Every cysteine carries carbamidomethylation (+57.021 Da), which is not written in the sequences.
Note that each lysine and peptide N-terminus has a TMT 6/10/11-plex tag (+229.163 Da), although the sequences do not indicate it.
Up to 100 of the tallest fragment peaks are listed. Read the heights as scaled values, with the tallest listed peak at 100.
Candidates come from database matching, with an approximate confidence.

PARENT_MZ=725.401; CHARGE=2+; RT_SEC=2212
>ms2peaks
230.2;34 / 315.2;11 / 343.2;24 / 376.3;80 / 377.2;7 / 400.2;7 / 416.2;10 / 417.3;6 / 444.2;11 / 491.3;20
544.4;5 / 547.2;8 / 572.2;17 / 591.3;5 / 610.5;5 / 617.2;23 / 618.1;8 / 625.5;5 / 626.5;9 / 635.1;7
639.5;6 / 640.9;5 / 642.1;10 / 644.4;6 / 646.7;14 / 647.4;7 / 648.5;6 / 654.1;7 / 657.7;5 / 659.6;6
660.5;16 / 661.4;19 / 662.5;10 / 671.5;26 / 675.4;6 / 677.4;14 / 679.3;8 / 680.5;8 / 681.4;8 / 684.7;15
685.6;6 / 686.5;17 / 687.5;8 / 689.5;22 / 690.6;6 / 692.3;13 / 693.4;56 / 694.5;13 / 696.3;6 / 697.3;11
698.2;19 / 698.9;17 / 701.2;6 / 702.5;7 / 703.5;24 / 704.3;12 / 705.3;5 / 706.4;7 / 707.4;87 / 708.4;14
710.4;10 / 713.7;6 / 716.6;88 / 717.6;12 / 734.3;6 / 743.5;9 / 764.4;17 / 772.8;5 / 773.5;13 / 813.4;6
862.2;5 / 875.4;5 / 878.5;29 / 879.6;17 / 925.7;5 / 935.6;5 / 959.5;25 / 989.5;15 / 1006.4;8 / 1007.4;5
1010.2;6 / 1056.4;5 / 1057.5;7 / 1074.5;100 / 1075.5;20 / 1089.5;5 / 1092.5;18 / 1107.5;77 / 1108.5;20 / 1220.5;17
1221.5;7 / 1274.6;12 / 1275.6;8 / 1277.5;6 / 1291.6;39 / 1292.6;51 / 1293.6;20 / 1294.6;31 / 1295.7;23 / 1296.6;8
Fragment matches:
y1+ 376.3
y2+ 491.3
y4+ 677.4
y5+ 764.4
y6+ 878.5
y7+ 1006.4
y8+ 1107.5
b1+ 343.2
b2+ 444.2
b3+ 572.2
b5+ 773.5
b7+ 959.5
b8+ 1074.5
y8-H2O+ 1089.5
b6-NH3+ 813.4
b8-H2O+ 1056.4
b8-NH3+ 1057.5
a1+ 315.2
a2+ 416.2
a3+ 544.4
p-H2O++ 716.6
y1+ isotope 377.2
y6+ isotope 879.6
y7+ isotope 1007.4
b8+ isotope 1075.5
y8+ isotope 1108.5
Match: ITQNSGEDK
P(correct): 0.99
Modified residues: only the fixed ones
Elemental formula: C55[13C]8H106N14[15N]2O22
Monoisotopic mass: 1448.7877 Da
Explained intensity: 39%
Protein match: Microtubule-associated serine/threonine-protein kinase 4 (Mast4, Q811L6)
Neutral mass: 1448.787 Da
Residues whose order the peaks leave open: G6-E7

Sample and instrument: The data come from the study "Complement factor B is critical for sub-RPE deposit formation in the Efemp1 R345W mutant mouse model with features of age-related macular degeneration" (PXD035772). In terms of species, the sample is from Mus musculus. The proteins underwent trypsin digestion. Recorded with CID fragmentation (instrument: Orbitrap Fusion Lumos). Fragments were measured at unit resolution, so match them within 0.5 m/z.